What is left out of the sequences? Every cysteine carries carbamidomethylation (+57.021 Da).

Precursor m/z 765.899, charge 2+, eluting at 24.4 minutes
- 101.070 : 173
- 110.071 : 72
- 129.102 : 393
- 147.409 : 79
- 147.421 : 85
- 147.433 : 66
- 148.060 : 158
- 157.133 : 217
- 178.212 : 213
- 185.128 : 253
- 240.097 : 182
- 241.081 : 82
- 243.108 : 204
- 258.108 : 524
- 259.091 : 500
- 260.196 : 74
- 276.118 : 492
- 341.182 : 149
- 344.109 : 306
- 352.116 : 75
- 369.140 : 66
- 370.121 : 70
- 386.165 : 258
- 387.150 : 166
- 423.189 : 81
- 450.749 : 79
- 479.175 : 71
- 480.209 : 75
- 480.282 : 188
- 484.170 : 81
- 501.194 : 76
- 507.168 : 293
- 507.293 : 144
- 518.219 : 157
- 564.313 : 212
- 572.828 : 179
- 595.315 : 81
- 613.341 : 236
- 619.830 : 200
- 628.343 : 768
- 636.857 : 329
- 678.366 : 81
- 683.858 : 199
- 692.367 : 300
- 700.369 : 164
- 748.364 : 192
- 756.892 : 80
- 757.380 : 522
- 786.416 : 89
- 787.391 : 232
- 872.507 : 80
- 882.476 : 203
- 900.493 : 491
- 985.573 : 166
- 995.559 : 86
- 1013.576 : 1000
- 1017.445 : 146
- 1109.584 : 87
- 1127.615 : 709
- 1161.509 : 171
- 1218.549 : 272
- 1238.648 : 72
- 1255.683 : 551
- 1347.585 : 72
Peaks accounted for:
148.060 → y1
276.118 → y2
518.219 → y4
613.341 → b5
700.369 → b6
900.493 → b8
450.749 → b8++
1013.576 → b9
507.293 → b9++
1127.615 → b10
564.313 → b10++
1255.683 → b11
628.343 → b11++
692.367 → b12++
258.108 → y2-H2O
259.091 → y2-NH3
386.165 → y3-H2O
387.150 → y3-NH3
501.194 → y4-NH3
882.476 → b8-H2O
995.559 → b9-H2O
1238.648 → b11-NH3
619.830 → b11-NH3++
683.858 → b12-NH3++
872.507 → a8
985.573 → a9
756.892 → precursor-H2O++
757.380 → precursor-NH3++
243.108 → internal-NQ
101.070 → Imm-Q
110.071 → Imm-H
Plausible peptides: {"KVFTHSSLLNQQE": "very strong, 99%"}
PTMs: none
Calculated monoisotopic mass: 1529.7838 Da
Cleavages seen: 7 of 12
Neutral mass: 1529.783 Da
Peptide ends: one end was not made by the enzyme

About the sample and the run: The sample: run type: standard; material: synthetic tryptic peptide pool. Run on Orbitrap Fusion ETD, fragmented with HCD. The peptides are synthetic standards.